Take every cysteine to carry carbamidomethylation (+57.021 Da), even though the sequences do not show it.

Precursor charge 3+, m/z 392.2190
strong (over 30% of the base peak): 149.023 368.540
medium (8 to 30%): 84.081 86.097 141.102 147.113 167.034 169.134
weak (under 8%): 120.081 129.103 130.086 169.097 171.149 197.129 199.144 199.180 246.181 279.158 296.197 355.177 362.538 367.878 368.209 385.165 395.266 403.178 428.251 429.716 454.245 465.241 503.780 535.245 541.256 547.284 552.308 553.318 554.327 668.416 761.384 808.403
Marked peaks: 368.540 = y11^3, 141.102 = a2, 147.113 = y1, 84.081 = imm. K-NH3, 130.086 = y1-NH3, 129.103 = y1-H2O, 296.197 = int. PVV, 169.097 = b2, 552.308 = y11^2, 503.780 = y10^2, 395.266 = int. PVVV, 246.181 = y2, 541.256 = y5, 355.177 = y7^2, 454.245 = y9^2, 385.165 = y3
Ranking:
#1 APVVVPAGVDVK, carrying an aluminium ion in place of three protons (+23.958 Da) at an undetermined site (0.90)

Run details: Sample details: method: data-dependent acquisition. Protease used: trypsin. Fragmentation mode: HCD.